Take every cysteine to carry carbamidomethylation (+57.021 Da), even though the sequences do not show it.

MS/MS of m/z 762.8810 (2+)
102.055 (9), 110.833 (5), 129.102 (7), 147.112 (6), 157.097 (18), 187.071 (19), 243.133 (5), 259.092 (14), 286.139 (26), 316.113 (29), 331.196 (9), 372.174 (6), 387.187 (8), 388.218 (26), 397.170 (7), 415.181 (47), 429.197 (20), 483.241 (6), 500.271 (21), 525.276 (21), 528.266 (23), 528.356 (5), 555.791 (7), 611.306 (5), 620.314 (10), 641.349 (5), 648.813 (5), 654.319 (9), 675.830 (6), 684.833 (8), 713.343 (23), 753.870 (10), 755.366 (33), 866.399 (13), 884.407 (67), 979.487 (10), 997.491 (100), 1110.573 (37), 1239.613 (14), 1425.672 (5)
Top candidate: VGEEIIETEHGPSK (99%)
Precursor error: +0.5 ppm | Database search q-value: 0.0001 | Observed mass: 1523.747 Da
Marked peaks: y_1 +K (147.112), y_3 +PS (331.196), y_4 +G (388.218), y_5 +H (525.276), y_6 +E (654.319), y_7 +T (755.366), y_8 +E (884.407), y_9 +I (997.491), y_10 +I (1110.573), y_10(2+) (555.791), y_11 +E (1239.613), y_11(2+) (620.314), y_12(2+) +E (684.833), y_13 +G (1425.672), y_13(2+) (713.343), b_2 +VG (157.097), b_3 +E (286.139), b_4 +E (415.181), b_5 +I (528.266), b_6 +I (641.349), y_8-H2O (866.399), y_9-H2O (979.487), y_11-H2O(2+) (611.306), y_12-H2O(2+) (675.830), b_4-H2O (397.170), a_2 (129.102), a_4 (387.187), a_5 (500.271), parent-H2O(2+) (753.870), internal GE (187.071), internal EI (243.133), internal EE (259.092), internal GEE (316.113), internal EEI (372.174), internal GEEI (429.197), imm. E (102.055)

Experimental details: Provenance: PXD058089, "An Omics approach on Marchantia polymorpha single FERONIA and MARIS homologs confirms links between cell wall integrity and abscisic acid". Source species: Marchantia polymorpha. Digestion enzyme: trypsin. Fragmentation by HCD; spectra measured on Q Exactive Plus.